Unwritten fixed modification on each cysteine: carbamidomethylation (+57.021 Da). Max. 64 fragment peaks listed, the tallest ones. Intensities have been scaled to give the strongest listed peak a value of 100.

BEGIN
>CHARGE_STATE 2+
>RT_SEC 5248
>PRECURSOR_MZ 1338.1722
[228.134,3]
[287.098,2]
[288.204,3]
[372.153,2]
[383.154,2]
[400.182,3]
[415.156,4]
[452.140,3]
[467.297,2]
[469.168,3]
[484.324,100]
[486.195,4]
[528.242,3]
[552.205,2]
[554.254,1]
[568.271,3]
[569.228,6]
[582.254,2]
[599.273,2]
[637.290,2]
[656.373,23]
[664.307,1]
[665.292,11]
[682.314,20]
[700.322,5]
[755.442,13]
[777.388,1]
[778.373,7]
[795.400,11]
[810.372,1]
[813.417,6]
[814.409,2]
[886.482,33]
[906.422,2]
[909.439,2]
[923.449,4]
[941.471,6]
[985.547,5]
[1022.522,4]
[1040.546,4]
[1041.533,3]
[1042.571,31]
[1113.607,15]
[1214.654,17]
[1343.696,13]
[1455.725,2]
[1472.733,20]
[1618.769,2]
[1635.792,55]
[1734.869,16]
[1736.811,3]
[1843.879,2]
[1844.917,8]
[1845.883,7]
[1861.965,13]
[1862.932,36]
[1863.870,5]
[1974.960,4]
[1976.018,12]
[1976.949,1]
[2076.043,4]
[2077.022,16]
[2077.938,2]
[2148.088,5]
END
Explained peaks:
m/z 288.204: y2
m/z 484.324: y4
m/z 656.373: y6
m/z 755.442: y7
m/z 886.482: y8
m/z 985.547: y9
m/z 1042.571: y10
m/z 1113.607: y11
m/z 1214.654: y12
m/z 1343.696: y13
m/z 1472.733: y14
m/z 1635.792: y15
m/z 1734.869: y16
m/z 1862.932: y17
m/z 1976.018: y18
m/z 2148.088: y20
m/z 228.134: b2
m/z 400.182: b4
m/z 528.242: b5
m/z 599.273: b6
m/z 700.322: b7
m/z 813.417: b8
m/z 941.471: b9
m/z 1040.546: b10
m/z 467.297: y4-NH3
m/z 1455.725: y14-NH3
m/z 1618.769: y15-NH3
m/z 1844.917: y17-H2O
m/z 383.154: b4-NH3
m/z 582.254: b6-NH3
m/z 682.314: b7-H2O
m/z 795.400: b8-H2O
m/z 923.449: b9-H2O
m/z 1022.522: b10-H2O
m/z 287.098: int. NGD
m/z 372.153: int. GDQA
m/z 415.156: int. NGDQ
Top hit: INGDQATIQVYEETAGVMVGDPVLR [99%]
Mods: none | Chemical formula: C115H187N31O40S | Backbone bonds with an ion: 19 of 24 | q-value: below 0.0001 | Source protein: V-type proton ATPase catalytic subunit A (SMACR_07533, A0A8S8ZUJ3) | Organism: Sordaria macrospora | Precursor neutral mass: 2674.330 Da | Residues whose order the peaks leave open: I1-N2, G3-D4, G20-D21, P22-V23, L24-R25

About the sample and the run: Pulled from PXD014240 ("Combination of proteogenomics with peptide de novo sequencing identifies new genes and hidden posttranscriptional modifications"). Sample organism: Sordaria macrospora. The sample: strain: R19027 (wild type); genotype: wild type; genome: PRJNA391581; material: mycelium; time: 7 days; medium: BMM liquid medium; method: trypsin digestion, pH 8. The digesting enzyme was trypsin.